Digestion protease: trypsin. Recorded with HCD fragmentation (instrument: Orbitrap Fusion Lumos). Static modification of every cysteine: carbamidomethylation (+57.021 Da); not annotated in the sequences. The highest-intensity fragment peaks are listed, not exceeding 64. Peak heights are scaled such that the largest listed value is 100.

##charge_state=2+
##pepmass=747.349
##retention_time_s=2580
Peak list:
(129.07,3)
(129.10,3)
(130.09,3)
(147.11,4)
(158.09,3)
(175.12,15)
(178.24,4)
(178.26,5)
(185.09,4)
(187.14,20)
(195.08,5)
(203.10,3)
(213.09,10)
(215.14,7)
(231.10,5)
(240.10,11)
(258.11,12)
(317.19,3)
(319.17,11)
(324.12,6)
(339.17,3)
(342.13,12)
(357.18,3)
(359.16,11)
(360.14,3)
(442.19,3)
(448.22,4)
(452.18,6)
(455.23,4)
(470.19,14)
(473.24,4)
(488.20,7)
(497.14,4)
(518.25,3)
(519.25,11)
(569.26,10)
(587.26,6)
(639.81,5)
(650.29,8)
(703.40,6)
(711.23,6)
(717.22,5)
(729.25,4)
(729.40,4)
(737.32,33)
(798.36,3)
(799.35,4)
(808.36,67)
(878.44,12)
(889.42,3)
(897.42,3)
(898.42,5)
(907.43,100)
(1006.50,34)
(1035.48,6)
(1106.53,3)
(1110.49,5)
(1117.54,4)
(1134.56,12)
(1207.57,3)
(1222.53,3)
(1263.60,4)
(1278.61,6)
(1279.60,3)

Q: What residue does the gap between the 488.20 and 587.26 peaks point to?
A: The residue mass of valine (V) is 99.07, which matches the gap of 99.06.

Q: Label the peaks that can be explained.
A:
175.12: y1 +R
319.17: y3 +GS
448.22: y4 +E
519.25: y5 +A
650.29: y6 +M
737.32: y7 +S
808.36: y8 +A
907.43: y9 +V
1006.50: y10 +V
1134.56: y11 +Q
1263.60: y12 +E
231.10: b2 +ET
360.14: b3 +E
488.20: b4 +Q
587.26: b5 +V
158.09: y1-NH3
889.42: y9-H2O
1117.54: y11-NH3
213.09: b2-H2O
342.13: b3-H2O
470.19: b4-H2O
569.26: b5-H2O
203.10: a2
240.10: int(EQ-H2O)
258.11: int(EQ)
339.17: int(EQV-H2O)
357.18: int(EQV)
359.16: int(TEQ)

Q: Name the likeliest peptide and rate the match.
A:
1. ETEQVVASMAEGSR, high, 99%

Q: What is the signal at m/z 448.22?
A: The peak at m/z 448.22 is y4: the last 4 residues (EGSR), charge 1+.